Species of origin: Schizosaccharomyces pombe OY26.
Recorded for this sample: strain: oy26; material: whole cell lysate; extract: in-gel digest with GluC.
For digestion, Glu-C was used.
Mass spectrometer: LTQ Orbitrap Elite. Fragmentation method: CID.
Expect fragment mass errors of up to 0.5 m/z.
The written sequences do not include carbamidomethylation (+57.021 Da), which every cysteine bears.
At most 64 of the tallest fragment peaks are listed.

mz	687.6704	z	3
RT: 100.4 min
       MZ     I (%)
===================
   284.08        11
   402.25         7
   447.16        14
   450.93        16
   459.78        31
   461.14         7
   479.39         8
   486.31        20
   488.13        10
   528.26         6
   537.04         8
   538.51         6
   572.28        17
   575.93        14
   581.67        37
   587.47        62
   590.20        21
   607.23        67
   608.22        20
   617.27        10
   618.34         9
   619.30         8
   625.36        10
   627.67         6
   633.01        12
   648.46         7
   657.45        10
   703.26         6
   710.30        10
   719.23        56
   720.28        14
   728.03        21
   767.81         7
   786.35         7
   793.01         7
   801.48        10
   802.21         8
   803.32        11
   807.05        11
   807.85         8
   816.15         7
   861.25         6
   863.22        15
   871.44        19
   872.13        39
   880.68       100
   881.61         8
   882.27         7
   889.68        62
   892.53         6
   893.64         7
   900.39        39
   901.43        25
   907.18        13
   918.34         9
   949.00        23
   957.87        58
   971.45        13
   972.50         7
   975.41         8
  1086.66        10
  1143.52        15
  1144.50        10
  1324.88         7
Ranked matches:
  LGIPFSDAVADGPTICKGNE: 0.99
Calculated mass: 2059.9885 Da | Share of listed intensity explained: 52% | Bonds covered: 12 of 19 | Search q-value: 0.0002 | From protein: Tryptophan synthase (trp2, O13831) | Location: 51-70 | Organism: Schizosaccharomyces pombe
Matched peaks:
- 284.08: b3
- 447.16: y4
- 459.78: y8(2+)
- 486.31: b10(2+)
- 488.13: y9(2+)
- 528.26: b5
- 572.28: b12(2+) or y11-H2O(2+)
- 581.67: y11(2+)
- 590.20: y5-NH3
- 607.23: y5
- 608.22: y5 iso1
- 657.45: y13-H2O(2+)
- 703.26: y6-NH3
- 720.28: y6
- 728.03: b15(2+)
- 767.81: y15(2+)
- 801.48: b8
- 803.32: y7-H2O
- 872.13: b17(2+)
- 889.68: y17(2+)
- 900.39: b9 or b18(2+)
- 918.34: y8
- 957.87: b19(2+)
- 971.45: b10
- 972.50: b10 iso1
- 975.41: y9
- 1143.52: b12
- 1144.50: b12 iso1